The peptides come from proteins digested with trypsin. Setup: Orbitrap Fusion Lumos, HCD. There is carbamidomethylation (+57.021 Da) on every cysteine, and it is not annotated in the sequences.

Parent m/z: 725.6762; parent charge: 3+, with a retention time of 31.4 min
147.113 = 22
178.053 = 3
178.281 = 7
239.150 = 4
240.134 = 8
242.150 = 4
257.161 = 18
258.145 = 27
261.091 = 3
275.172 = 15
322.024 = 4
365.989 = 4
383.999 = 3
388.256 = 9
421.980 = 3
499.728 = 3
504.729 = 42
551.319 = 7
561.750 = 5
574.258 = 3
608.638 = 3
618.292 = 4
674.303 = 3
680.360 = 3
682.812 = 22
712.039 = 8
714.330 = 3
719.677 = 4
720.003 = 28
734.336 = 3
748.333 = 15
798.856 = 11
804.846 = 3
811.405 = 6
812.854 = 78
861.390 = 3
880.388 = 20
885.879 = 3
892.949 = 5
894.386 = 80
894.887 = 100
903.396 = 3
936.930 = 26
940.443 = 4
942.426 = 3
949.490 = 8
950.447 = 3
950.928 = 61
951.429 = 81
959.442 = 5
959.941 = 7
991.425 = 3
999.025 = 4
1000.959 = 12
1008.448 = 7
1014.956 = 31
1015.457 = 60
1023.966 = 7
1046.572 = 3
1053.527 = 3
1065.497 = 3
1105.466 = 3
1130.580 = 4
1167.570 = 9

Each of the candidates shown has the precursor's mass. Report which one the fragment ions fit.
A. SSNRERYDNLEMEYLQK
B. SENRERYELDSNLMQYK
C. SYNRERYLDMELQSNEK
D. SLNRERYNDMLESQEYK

Answer A: SSNRERYDNLEMEYLQK. In terms of matched b and y ions, the counts are 20 for A, 3 for B, 3 for C and 2 for D.

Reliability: 0.99
Peaks accounted for: y1+ = 147.113, y2+ = 275.172, y3+ = 388.256, y4+ = 551.319, y5+ = 680.360, y6+ = 811.405, y7+ = 940.443, y8+ = 1053.527, y9+ = 1167.570, b5+ = 574.258, b8+ = 1008.448, b8++ = 504.729, b9++ = 561.750, b10++ = 618.292, b11++ = 682.812, b12++ = 748.333, b13++ = 812.854, b14++ = 894.386, b15++ = 950.928, b16++ = 1014.956, y2-H2O+ = 257.161, y2-NH3+ = 258.145, y11-H2O++ = 714.330, b8-NH3+ = 991.425, b9-NH3+ = 1105.466, b11-NH3++ = 674.303, b14-NH3++ = 885.879, parent-H2O+++ = 719.677, parent-NH3+++ = 720.003, int LQ = 242.150, int EM = 261.091, b14++ 13C = 894.887, b15++ 13C = 951.429, b16++ 13C = 1015.457